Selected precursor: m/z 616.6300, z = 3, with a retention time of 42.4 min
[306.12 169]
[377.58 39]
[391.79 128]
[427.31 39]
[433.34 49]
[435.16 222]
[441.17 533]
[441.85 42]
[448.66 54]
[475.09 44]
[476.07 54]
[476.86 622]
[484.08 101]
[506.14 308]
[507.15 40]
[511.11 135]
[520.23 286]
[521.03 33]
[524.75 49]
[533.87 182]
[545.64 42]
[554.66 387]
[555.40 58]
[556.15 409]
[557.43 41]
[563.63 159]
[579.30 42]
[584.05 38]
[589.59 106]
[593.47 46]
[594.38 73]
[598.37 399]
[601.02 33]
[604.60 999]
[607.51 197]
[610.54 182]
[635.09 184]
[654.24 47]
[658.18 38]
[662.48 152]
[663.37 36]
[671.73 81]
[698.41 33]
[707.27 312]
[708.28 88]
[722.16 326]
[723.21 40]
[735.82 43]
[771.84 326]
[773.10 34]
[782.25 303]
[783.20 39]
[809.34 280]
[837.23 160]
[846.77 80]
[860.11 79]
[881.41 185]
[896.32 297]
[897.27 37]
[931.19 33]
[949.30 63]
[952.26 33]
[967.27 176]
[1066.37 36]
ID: [TMTpro]-QEGYVASSSEAEMR
Confidence: 0.99
Monoisotopic mass: 1846.8692 Da | Bonds covered: 11 of 13 | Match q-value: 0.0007 | Source protein: Titin (TTN, Q8WZ42) | Position in protein: 347-360 | Protein's organism: Homo sapiens | Order not shown by the fragments: E2-Y4
Fragment assignments: 306.12 [y2], 391.79 [b4²⁺], 433.34 [b1], 435.16 [y3], 441.17 [b5²⁺], 448.66 [y8²⁺], 476.86 [b6²⁺], 484.08 [y9²⁺], 506.14 [y4], 507.15 [y4 isotope], 511.11 [b7-H2O²⁺], 520.23 [b7²⁺], 533.87 [y10²⁺], 554.66 [b8-H2O²⁺], 563.63 [b8²⁺], 598.37 [b9-H2O²⁺], 607.51 [b9²⁺], 610.54 [precursor-H2O³⁺], 635.09 [y5], 671.73 [b10²⁺], 707.27 [b11²⁺], 722.16 [y6], 723.21 [y6 isotope], 771.84 [b12²⁺], 782.25 [b4], 783.20 [b4 isotope], 809.34 [y7], 837.23 [b13²⁺], 881.41 [b5], 896.32 [y8], 897.27 [y8 isotope], 967.27 [y9], 1066.37 [y10]

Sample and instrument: Sampled organism(s): Homo sapiens. The study asks how extracellular matrix remodelling in heart failure changes the RNA-binding protein hnRNPC, its localisation to the sarcomeric Z-disk, and alternative splicing. The proteomics part uses hnRNPC immunoprecipitation and TMT-labelled quantitative proteomics. The protease here was trypsin. Acquired on Orbitrap Fusion Lumos with CID. The fragment scans are low resolution (about ±0.5 m/z).